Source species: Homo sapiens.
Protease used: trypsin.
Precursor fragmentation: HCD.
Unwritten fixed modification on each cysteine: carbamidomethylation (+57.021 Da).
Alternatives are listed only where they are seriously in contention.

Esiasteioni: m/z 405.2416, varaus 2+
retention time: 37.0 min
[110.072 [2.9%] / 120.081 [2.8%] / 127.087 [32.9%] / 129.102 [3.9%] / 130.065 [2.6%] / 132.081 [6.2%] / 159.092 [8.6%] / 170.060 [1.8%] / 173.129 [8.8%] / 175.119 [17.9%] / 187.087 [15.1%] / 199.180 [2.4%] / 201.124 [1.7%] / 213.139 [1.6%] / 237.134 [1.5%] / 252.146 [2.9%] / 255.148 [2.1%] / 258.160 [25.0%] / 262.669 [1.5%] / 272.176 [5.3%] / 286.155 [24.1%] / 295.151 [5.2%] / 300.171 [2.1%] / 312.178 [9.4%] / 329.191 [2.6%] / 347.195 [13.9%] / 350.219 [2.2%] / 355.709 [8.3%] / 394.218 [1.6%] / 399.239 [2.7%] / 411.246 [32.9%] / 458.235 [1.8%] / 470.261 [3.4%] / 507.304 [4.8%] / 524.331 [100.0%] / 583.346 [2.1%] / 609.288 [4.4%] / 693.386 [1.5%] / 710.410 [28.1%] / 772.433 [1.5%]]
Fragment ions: 110.072 is imm H, 159.092 is imm W, 175.119 is y1, 237.134 is int VH, 258.160 is a2, 262.669 is y4(2+), 272.176 is int WL-CO, 286.155 is b2, 295.151 is y2-NH3, 300.171 is int WL, 312.178 is y2, 347.195 is y5-NH3(2+), 350.219 is int LVH, 355.709 is y5(2+), 394.218 is y3-NH3, 399.239 is b3, 411.246 is y3, 507.304 is y4-NH3, 524.331 is y4, 693.386 is y5-NH3, 710.410 is y5
Rank 1: VWLVHR
Confidence: 99%
Elemental formula: C39H60N12O7 | Monoisotopic mass: 808.4708 Da | Error: -2.6 ppm | Intensity explained: 75% | Cleavages seen: 5 of 5 | Stretches of unproven order: none